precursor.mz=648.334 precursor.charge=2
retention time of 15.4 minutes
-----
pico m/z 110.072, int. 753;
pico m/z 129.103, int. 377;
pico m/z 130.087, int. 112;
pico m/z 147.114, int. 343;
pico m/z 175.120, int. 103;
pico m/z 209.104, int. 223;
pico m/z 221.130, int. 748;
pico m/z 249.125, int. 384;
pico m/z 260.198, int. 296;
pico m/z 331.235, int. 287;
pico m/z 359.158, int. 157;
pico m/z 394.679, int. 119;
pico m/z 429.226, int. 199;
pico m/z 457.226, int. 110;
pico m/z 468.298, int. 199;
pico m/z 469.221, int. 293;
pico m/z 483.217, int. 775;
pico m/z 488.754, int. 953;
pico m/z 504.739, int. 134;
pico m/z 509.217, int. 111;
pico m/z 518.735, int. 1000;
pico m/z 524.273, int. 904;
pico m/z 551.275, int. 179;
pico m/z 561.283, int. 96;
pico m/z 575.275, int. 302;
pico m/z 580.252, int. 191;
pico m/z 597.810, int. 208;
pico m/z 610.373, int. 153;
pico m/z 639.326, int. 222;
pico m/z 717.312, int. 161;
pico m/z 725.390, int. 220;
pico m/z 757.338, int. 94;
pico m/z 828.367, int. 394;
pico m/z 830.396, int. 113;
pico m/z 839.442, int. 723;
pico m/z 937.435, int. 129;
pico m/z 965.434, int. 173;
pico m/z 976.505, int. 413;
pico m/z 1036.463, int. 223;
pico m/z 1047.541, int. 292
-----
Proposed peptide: TFAHNDAAHALK (99%)
Mods: none
Share of listed intensity explained: 87%
Bonds covered: 11 of 11
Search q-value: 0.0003
Neutral mass: 1294.653 Da
Peak annotations: 147.114 -> y1; 260.198 -> y2; 331.235 -> y3; 468.298 -> y4; 610.373 -> y6; 725.390 -> y7; 839.442 -> y8; 976.505 -> y9; 488.754 -> y9++; 1047.541 -> y10; 524.273 -> y10++; 597.810 -> y11++; 249.125 -> b2; 457.226 -> b4; 757.338 -> b7; 828.367 -> b8; 965.434 -> b9; 483.217 -> b9++; 1036.463 -> b10; 518.735 -> b10++; 575.275 -> b11++; 129.103 -> y1-H2O; 130.087 -> y1-NH3; 221.130 -> a2; 429.226 -> a4; 937.435 -> a9; 639.326 -> parent-H2O++; 209.104 -> int(AH); 110.072 -> Imm-H

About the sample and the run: Sample conditions: material: cells; genotype: wild type; treatment: electron donor: methanol; dose: 20 mM; medium: sulfate basal medium with cobalt and vitamin B12; time: mid-exponential phase. Digestion: trypsin. The mass spectrometer used was Orbitrap Exploris 480, with HCD as the fragmentation method.